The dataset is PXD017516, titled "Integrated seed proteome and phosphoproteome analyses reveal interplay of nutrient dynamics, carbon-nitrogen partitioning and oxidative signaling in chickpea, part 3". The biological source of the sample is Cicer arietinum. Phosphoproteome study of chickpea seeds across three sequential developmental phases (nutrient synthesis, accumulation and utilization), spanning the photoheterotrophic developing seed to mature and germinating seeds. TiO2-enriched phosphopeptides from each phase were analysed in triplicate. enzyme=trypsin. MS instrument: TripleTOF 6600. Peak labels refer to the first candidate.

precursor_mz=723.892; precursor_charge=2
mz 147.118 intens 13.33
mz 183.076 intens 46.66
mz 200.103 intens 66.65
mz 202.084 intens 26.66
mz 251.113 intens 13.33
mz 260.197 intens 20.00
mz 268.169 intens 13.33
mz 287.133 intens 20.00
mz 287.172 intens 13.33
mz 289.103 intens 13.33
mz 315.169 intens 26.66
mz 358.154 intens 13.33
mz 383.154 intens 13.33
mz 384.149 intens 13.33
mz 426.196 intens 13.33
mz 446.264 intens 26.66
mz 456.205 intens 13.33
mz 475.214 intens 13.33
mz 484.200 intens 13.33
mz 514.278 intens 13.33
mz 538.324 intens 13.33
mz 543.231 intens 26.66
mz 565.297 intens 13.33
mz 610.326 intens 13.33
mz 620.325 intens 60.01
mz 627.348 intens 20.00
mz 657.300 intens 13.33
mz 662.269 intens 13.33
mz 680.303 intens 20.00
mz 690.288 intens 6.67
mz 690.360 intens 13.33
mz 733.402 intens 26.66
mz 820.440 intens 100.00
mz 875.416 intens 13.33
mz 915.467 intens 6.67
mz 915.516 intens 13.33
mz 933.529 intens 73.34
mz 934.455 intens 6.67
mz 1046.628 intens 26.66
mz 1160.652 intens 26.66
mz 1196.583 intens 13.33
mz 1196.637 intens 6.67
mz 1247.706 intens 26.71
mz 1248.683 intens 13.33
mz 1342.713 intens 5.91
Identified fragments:
| m/z | ion |
|---|---|
| 183.076 | b2-NH3+ |
| 200.103 | b2+ |
| 202.084 | internal SN |
| 260.197 | y2+ |
| 287.133 | b3+ |
| 315.169 | internal SNL |
| 384.149 | b4-NH3+ |
| 446.264 | y4+ |
| 610.326 | b6-NH3+ |
| 620.325 | y6+ |
| 627.348 | b6+ |
| 733.402 | y7+ |
| 820.440 | y8+ |
| 915.516 | y9-H2O+ |
| 933.529 | y9+ |
| 1046.628 | y10+ |
| 1160.652 | y11+ |
| 1247.706 | y12+ |
Ranking:
#1 AQSNLLSISSDALK [99%]
Modified residues: none; Chemical formula: C61H107N17O23; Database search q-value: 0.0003; Protein: Histidine--tRNA ligase, cytoplasmic (LOC101510920, A0A1S2Y2D5); Observed mass: 1445.769 Da